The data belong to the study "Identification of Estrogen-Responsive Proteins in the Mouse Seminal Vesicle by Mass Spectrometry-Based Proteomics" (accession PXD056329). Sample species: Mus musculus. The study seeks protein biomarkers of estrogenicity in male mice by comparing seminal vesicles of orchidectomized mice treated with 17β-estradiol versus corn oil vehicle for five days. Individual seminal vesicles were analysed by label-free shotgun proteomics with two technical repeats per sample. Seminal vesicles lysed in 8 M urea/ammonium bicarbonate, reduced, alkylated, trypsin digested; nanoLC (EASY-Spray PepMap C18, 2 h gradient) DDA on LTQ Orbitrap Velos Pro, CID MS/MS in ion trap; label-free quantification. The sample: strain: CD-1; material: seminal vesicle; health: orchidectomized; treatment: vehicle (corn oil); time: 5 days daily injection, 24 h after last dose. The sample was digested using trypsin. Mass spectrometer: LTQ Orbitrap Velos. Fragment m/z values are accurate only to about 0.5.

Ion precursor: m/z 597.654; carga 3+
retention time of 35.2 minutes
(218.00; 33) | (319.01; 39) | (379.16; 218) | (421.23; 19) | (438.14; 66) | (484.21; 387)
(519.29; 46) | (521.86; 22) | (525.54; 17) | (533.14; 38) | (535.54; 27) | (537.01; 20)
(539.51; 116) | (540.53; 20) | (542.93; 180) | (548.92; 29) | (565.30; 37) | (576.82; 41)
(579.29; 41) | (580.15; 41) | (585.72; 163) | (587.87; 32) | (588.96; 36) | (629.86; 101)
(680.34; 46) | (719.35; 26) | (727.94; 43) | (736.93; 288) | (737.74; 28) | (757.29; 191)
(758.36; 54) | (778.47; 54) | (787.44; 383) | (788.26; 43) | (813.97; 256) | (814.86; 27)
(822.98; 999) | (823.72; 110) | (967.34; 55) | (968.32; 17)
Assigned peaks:
| m/z | ion |
|---|---|
| 218.00 | y2 |
| 319.01 | y3 |
| 533.14 | y5 |
| 588.96 | y11++ |
| 521.86 | b10++ |
| 565.30 | b11++ |
| 629.86 | b12++ |
| 680.34 | b13++ |
| 787.44 | b15++ |
| 822.98 | b16++ |
| 778.47 | b15-H2O++ |
| 813.97 | b16-H2O++ |
| 736.93 | b14++ or y14-H2O++ |
Peptide call: TKAQSVIDKASETLTAQ, 0.99
Formula: C75H131N21O29
Calculated monoisotopic mass: 1789.9422 Da
Intensity explained: 53%
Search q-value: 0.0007
Protein match: Apolipoprotein A-I (Apoa1, Q58EV2)
Location: 182-198
Organism: Mus musculus
Stretches of unproven order: T1-V6, I7-A10